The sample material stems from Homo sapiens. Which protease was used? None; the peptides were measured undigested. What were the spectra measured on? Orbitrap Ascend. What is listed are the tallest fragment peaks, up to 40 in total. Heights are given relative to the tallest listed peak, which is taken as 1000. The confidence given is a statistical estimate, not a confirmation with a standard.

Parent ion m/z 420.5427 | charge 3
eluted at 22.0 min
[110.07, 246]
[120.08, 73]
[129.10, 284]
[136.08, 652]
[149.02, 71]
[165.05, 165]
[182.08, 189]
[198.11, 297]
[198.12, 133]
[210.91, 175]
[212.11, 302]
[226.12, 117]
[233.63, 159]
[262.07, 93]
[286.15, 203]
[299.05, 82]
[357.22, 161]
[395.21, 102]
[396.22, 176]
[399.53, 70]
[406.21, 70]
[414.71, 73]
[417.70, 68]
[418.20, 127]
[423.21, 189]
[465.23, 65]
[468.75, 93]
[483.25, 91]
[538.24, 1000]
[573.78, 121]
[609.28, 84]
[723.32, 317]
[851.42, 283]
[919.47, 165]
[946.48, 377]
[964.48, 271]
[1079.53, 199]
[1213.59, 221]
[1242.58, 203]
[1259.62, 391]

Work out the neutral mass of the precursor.
1258.606 Da, found by subtracting 1.00728 from the m/z and multiplying the difference by 3.

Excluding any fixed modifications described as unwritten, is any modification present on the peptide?
No reportable modification.

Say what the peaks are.
mz,ion
182.08,y1
286.15,b2
423.21,b3
212.11,b3++
538.24,b4
609.28,b5
723.32,b6
851.42,b7
417.70,b7-NH3++
946.48,b8-H2O
395.21,a3
1259.62,precursor
110.07,Imm-H
136.08,Imm-Y

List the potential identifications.
#1 REHDANKINY	near certain, 99%